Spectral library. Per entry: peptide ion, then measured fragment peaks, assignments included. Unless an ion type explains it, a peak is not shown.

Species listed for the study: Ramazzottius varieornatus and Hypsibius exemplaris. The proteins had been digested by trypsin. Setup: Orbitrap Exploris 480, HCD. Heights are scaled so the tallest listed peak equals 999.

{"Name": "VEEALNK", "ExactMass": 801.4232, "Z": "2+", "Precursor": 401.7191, "masses": [84.081, 86.096, 87.056, 102.055, 129.102, 130.086, 147.113, 157.134, 173.092, 183.078, 185.129, 201.089, 201.124, 228.134, 229.118, 231.098, 241.082, 243.145, 244.129, 259.092, 261.156, 296.160, 299.172, 312.119, 314.171, 330.130, 357.216, 358.162, 374.240, 411.189, 429.198, 443.214, 445.277, 556.309, 574.320, 685.353, 703.362], "heights": [54, 169, 19, 169, 268, 42, 106, 21, 21, 22, 30, 112, 999, 58, 501, 12, 43, 60, 136, 48, 555, 40, 30, 69, 50, 138, 35, 41, 212, 15, 32, 28, 261, 162, 690, 172, 747], "ann": ["imm(K-NH3)", "imm(L/I)", "imm(N)", "imm(E)", "y1-H2O", "y1-NH3", "y1", "AL-CO internal", "EA-CO internal", "EA-H2O internal", "AL internal", "EA internal", "a2", "LN internal", "b2", "EE-CO internal", "EE-H2O internal", "y2-H2O", "y2-NH3", "EE internal", "y2", "EAL-H2O internal", "ALN internal", "EEA-H2O internal", "EAL internal", "EEA internal", "y3-NH3", "b3", "y3", "b4-H2O", "b4", "EEAL internal", "y4", "y5-H2O", "y5", "y6-H2O", "y6"]}
Certainty: confident

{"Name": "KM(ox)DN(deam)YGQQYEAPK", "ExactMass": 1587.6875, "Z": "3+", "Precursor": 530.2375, "masses": [186.087, 226.154, 244.166, 292.128, 293.113, 315.203, 421.171, 426.240, 444.248, 452.212, 488.183, 492.212, 506.191, 605.256, 607.310, 669.258, 708.268, 717.349, 718.348, 726.279, 735.369, 846.408, 903.430], "heights": [280, 160, 999, 94, 99, 405, 94, 90, 175, 97, 179, 80, 247, 106, 451, 402, 86, 142, 264, 120, 342, 124, 73], "ann": ["GQ internal", "y2-H2O", "y2", "QY internal", "YE internal", "y3", "QYE internal", "y4-H2O", "y4", "y8-NH3++", "b4-H2O", "QYEA internal", "b4", "b5-CH4SO", "y5", "b5", "b6-H2O", "y6-H2O", "y6-NH3", "b6", "y6", "y7-NH3", "y8-NH3"]}
Certainty: fairly confident

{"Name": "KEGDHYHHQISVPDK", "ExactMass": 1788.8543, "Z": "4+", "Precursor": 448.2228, "masses": [262.141, 275.125, 335.483, 341.182, 359.192, 378.169, 378.504, 384.715, 413.165, 430.190, 494.210, 502.717, 545.297, 548.591, 550.230, 558.237, 566.748, 567.247, 657.797, 666.808, 850.354, 867.375], "heights": [214, 68, 66, 81, 999, 83, 89, 87, 70, 68, 151, 169, 233, 64, 83, 144, 197, 256, 103, 88, 103, 79], "ann": ["y2", "b5-H2O++", "b8+++", "y3-H2O", "y3", "b9+++", "b9+++ isotope", "y7-H2O++", "b4-NH3", "b4", "b8-NH3++", "b8++", "y5", "b14+++", "b5-NH3", "b9-NH3++", "b9++", "b5", "b11-H2O++", "b11++", "b7-NH3", "b7"]}
Certainty: confident

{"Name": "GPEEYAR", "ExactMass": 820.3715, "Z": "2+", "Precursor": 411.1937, "masses": [102.055, 112.087, 127.087, 136.076, 155.082, 158.093, 175.119, 199.107, 227.103, 229.130, 235.109, 241.082, 246.156, 256.131, 259.093, 266.112, 284.124, 356.146, 373.678, 382.682, 385.169, 392.194, 402.188, 402.681, 409.220, 413.168, 520.251, 538.262, 649.294, 667.305, 764.354], "heights": [56, 18, 999, 104, 550, 39, 219, 72, 72, 72, 22, 21, 116, 41, 22, 23, 94, 28, 96, 357, 20, 36, 19, 15, 353, 14, 74, 574, 370, 967, 13], "ann": ["imm(E)", "imm(R-NH3)", "a2", "imm(Y)", "b2", "y1-NH3", "y1", "PE-CO internal", "PE internal", "y2-NH3", "YA internal", "EE-H2O internal", "y2", "a3", "EE internal", "b3-H2O", "b3", "PEE internal", "y6-H2O++", "y6++", "a4", "y3-NH3", "p-H2O++", "p-NH3++", "y3", "b4", "y4-H2O", "y4", "y5-H2O", "y5", "y6"]}
Certainty: confident

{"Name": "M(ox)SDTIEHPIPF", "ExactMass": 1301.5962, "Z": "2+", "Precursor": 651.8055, "masses": [171.077, 183.149, 207.080, 211.145, 235.075, 235.119, 263.139, 267.108, 348.204, 350.102, 415.671, 433.140, 451.151, 477.243, 481.240, 546.228, 802.340, 830.334, 852.471, 863.393, 927.390, 953.510, 1012.482, 1022.471, 1040.469, 1068.532, 1155.566], "heights": [18, 99, 73, 26, 100, 40, 999, 19, 45, 42, 23, 34, 38, 38, 25, 17, 41, 154, 35, 26, 66, 29, 94, 46, 151, 80, 48], "ann": ["b2-CH4SO", "PI-CO internal", "a2", "PI internal", "b2", "HP internal", "y2", "EH internal", "HPI internal", "b3", "b7++", "b4-H2O", "b4", "IEHP internal", "TIEH internal", "b5-H2O", "a7", "b7", "y7", "b8-CH4SO", "b8", "y8", "a9", "b9-H2O", "b9", "y9", "y10"]}
Certainty: confident